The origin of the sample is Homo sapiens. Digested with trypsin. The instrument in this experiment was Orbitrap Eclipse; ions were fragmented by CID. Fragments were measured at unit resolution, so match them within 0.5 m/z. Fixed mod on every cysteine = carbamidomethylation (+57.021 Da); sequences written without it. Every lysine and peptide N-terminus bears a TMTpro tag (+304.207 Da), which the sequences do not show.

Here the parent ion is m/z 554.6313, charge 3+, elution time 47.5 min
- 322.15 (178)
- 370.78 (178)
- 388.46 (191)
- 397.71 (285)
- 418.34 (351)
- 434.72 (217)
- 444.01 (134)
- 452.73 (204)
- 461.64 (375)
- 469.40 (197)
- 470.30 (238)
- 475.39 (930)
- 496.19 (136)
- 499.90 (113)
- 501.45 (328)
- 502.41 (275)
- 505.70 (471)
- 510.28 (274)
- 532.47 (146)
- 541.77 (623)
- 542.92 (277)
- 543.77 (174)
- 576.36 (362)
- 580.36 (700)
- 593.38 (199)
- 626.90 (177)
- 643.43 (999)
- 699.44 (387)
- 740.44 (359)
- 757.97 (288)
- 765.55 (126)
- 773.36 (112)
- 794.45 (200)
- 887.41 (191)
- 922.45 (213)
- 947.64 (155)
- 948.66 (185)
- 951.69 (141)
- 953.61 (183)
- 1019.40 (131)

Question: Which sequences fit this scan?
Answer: GTLW[+31.9898]QCKE 0.90

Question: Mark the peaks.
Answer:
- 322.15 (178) unknown
- 370.78 (178) y3²⁺
- 388.46 (191) unknown
- 397.71 (285) b4²⁺
- 418.34 (351) unknown
- 434.72 (217) y4²⁺
- 444.01 (134) unknown
- 452.73 (204) b5-H2O²⁺
- 461.64 (375) b5²⁺
- 469.40 (197) unknown
- 470.30 (238) unknown
- 475.39 (930) unknown
- 496.19 (136) unknown
- 499.90 (113) unknown
- 501.45 (328) unknown
- 502.41 (275) unknown
- 505.70 (471) unknown
- 510.28 (274) unknown
- 532.47 (146) unknown
- 541.77 (623) b6²⁺
- 542.92 (277) unknown
- 543.77 (174) unknown
- 576.36 (362) b3
- 580.36 (700) y2
- 593.38 (199) unknown
- 626.90 (177) unknown
- 643.43 (999) unknown
- 699.44 (387) unknown
- 740.44 (359) y3
- 757.97 (288) b7²⁺
- 765.55 (126) unknown
- 773.36 (112) unknown
- 794.45 (200) b4
- 887.41 (191) unknown
- 922.45 (213) b5
- 947.64 (155) unknown
- 948.66 (185) unknown
- 951.69 (141) unknown
- 953.61 (183) unknown
- 1019.40 (131) unknown

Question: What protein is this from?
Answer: tRNA (guanine(6)-N(2))-methyltransferase THUMP3 (THUMPD3, Q9BV44), residues 500 to 507.

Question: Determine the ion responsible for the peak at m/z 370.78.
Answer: The ion at m/z 370.78 is y3²⁺, corresponding to the last 3 residues (CKE), charge 2+.

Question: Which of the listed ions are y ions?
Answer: y2, y3 and y4.

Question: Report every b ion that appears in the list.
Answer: b3, b4, b5, b6 and b7.